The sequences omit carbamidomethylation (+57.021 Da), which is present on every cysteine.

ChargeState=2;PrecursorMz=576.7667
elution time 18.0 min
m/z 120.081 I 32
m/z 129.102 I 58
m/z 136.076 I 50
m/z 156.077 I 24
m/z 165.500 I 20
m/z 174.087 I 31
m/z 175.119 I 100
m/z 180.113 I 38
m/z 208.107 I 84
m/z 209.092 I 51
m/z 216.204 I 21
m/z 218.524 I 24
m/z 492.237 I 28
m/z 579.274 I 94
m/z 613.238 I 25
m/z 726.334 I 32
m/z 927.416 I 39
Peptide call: QPNSFSTTDR (prob. 99%)
Modified residues: none
Precursor mass error: -1.6 ppm
Matched intensity: 61%
Backbone bonds with an ion: 5 of 9
From protein: Glucose-methanol-choline oxidoreductase N-terminal domain-containing protein (PROFUN_10592, A0A2P6ND13)
Stretches of unproven order: Q1-P2, N3-S4, T7-D9
Annotated peaks: 175.119 is y1, 492.237 is y4, 579.274 is y5, 726.334 is y6, 927.416 is y8, 208.107 is b2-18, 209.092 is b2-17, 120.081 is F immonium

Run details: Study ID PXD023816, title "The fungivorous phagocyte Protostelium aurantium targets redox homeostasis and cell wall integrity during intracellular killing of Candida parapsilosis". The study covers Lodderomyces parapsilosis and Planoprotostelium fungivorum. Experimental condition: material: amoeba trophozoite cytoplasmic granules; medium: 2 mM phosphate buffer with Candida parapsilosis as food; extract: 2% acetic acid extract of membrane pellet, 10 kDa concentrated. The digestion used trypsin. These spectra were measured on Q Exactive HF.